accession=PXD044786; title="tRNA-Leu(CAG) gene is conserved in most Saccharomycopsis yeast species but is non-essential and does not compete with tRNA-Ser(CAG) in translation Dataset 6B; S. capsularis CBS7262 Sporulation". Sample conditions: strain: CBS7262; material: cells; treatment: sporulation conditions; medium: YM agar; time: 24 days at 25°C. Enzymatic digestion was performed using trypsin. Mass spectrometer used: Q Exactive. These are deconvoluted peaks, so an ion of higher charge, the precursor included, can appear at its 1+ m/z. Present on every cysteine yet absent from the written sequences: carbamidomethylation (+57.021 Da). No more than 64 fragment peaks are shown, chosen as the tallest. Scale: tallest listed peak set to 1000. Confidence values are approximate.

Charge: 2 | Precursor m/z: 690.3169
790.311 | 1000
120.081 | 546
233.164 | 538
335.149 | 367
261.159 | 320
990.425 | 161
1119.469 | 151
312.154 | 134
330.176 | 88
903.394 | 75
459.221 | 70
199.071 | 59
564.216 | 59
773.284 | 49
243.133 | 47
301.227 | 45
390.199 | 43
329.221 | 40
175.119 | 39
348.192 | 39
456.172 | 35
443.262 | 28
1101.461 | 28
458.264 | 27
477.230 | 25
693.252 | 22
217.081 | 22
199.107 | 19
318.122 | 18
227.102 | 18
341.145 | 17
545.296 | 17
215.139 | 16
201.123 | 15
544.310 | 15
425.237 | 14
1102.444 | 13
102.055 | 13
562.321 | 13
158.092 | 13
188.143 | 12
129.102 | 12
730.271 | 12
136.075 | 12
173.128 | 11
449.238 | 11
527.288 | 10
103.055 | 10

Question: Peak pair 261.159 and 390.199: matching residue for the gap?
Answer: The match is glutamate (E): gap 129.040, residue mass 129.043.

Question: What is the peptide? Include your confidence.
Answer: {"FLESLPENDCR": "99%"}

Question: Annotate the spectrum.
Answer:
102.055  imm(E)
120.081  imm(F)
158.092  y1-NH3
173.128  int(SL-CO)
175.119  y1
199.071  int(ES-H2O)
199.107  int(PE-CO)
201.123  int(SL)
215.139  int(LE-CO)
217.081  int(ES)
227.102  int(PE)
233.164  a2
243.133  int(LE)
261.159  b2
318.122  y2-NH3
335.149  y2
341.145  int(PEN)
390.199  b3
449.238  a4
456.172  int(PEND)
459.221  b4-H2O
477.230  b4
564.216  y4
693.252  y5
773.284  y6-NH3
790.311  y6
903.394  y7
990.425  y8
1101.461  y9-H2O
1102.444  y9-NH3
1119.469  y9